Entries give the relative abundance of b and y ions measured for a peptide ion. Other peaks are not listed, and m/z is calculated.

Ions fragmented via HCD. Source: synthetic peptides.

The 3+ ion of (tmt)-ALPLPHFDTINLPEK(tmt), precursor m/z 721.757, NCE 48
301.207 300 b1
301.689 10 y3^2
376.276 240 y1
414.291 879 b2
429.774 90 b6^2
503.308 10 b7^2
505.318 80 y2
511.344 190 b3
560.821 60 b8^2
602.371 370 y3
624.428 999 b4
715.455 40 y4
721.481 10 b5
829.498 20 y5

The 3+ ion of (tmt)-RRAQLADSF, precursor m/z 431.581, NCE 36
166.086 430 y1
253.118 70 y2
271.690 20 b2^2
307.208 30 b3^2
371.238 130 b4^2
427.780 130 b5^2
463.298 240 b6^2
520.812 999 b7^2
564.328 70 b8^2

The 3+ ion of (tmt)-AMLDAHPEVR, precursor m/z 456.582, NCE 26
175.119 40 y1
250.645 90 y4^2
274.187 160 y2
301.207 20 b1
319.174 100 y5^2
354.693 290 y6^2
403.230 30 y3
432.248 40 b2
434.731 170 b6^2
483.257 30 b7^2
500.283 999 y4
534.269 10 y9^2
545.332 30 b3
547.779 60 b8^2
597.313 20 b9^2
637.342 30 y5
660.359 549 b4
708.379 10 y6
731.396 500 b5
823.406 10 y7
868.455 30 b6

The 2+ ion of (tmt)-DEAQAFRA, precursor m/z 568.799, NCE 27
246.156 36 y2
345.197 392 b1
464.262 36 y4
474.240 285 b2
524.275 999 b7^2
545.277 107 b3
592.320 36 y5
663.357 214 y6
673.335 214 b4
744.373 321 b5
792.400 178 y7
891.441 107 b6

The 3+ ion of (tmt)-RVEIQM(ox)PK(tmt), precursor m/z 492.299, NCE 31
193.639 40 b1^2
237.168 240 y2^2
243.174 20 b2^2
307.695 290 b3^2
310.686 40 y3^2
364.237 70 b4^2
374.715 20 y4^2
376.276 180 y1
428.266 569 b5^2
473.328 999 y2
501.784 370 b6^2
550.310 10 b7^2
614.382 50 b3
620.364 90 y3
727.466 60 b4
748.422 20 y4
855.525 90 b5
861.507 20 y5
1002.560 40 b6

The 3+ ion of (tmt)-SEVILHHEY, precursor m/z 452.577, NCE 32
182.081 140 y1
317.202 60 b1
349.666 40 y5^2
446.245 889 b2
448.183 380 y3
454.774 50 b6^2
523.303 40 b7^2
545.313 999 b3
585.242 180 y4
587.825 80 b8^2
658.397 350 b4
698.326 170 y5
771.481 220 b5
811.410 50 y6
908.540 150 b6

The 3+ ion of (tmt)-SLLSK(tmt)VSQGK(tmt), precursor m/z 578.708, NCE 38
317.202 519 b1
376.276 280 y1
430.286 519 b2
433.297 559 y2
494.334 719 b5^2
543.370 400 b3
543.868 519 b6^2
552.861 160 y6^2
561.356 320 y3
587.384 400 b7^2
596.377 599 y7^2
630.402 200 b4
648.388 999 y4
651.413 400 b8^2
652.919 440 y8^2
679.924 160 b9^2
709.461 480 y9^2
747.456 400 y5
1191.746 40 y7

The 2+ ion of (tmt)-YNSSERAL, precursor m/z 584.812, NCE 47
132.102 470 y1
203.139 270 y2
359.240 709 y3
393.234 909 b1
483.746 260 b6^2
488.283 120 y4
507.276 999 b2
519.264 70 b7^2
575.315 130 y5
594.308 849 b3
662.347 210 y6
681.341 789 b4
776.390 300 y7
810.383 679 b5

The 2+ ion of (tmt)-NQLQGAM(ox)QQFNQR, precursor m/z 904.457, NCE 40
175.119 470 y1
303.178 130 y2
344.213 749 b1
417.220 90 y3
472.272 999 b2
548.254 40 y9^2
564.289 90 y4
585.356 420 b3
692.347 60 y5
713.414 280 b4
770.436 290 b5
820.406 110 y6
841.473 290 b6
988.508 40 b7
1505.737 40 b11

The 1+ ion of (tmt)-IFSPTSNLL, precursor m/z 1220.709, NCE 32
245.186 10 y2
343.254 649 b1
490.323 699 b2
577.355 999 b3
644.361 230 y6
674.407 20 b4
731.393 70 y7
775.455 210 b5
862.487 210 b6
878.462 20 y8
976.530 490 b7
1089.614 270 b8